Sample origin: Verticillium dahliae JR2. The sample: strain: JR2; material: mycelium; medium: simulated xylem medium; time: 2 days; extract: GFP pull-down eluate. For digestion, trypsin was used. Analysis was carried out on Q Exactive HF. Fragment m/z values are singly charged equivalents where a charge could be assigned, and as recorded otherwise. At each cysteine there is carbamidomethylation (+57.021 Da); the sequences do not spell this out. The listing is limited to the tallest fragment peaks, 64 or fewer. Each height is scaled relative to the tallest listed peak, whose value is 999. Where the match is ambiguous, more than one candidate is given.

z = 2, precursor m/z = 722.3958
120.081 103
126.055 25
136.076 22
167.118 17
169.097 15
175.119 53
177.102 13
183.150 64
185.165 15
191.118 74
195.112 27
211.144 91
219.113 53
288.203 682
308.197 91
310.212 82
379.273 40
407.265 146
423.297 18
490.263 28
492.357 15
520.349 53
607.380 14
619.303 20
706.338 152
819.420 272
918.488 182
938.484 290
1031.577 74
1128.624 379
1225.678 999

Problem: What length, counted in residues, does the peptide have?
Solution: 13 residues long.

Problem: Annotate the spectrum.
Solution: y1 +R at 175.119, y2 +L at 288.203, y4 +SD at 490.263, y5 +E at 619.303, y6 +S at 706.338, y7 +I at 819.420, y8 +V at 918.488, y9 +L at 1031.577, y10 +P at 1128.624, y11 +P at 1225.678, b2 +FA at 219.113, a2 at 191.118, PP-CO internal at 167.118, AP internal at 169.097, PL-CO internal at 183.150, PP internal at 195.112, PL internal at 211.144, PPL internal at 308.197, PLV internal at 310.212, PPLV internal at 407.265, PLVI internal at 423.297, PPLVI internal at 520.349, PPLVIS internal at 607.380, immonium F at 120.081

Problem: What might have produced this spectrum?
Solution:
1) FAPPLVISESDLR [99%]

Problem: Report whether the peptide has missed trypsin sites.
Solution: The peptide contains none.

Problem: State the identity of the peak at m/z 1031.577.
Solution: At m/z 1031.577 the ion is y9, which denotes the last 9 residues (LVISESDLR), charge 1+.

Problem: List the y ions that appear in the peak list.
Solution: y1, y2, y4, y5, y6, y7, y8, y9, y10 and y11.

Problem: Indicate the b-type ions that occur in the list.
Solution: b2.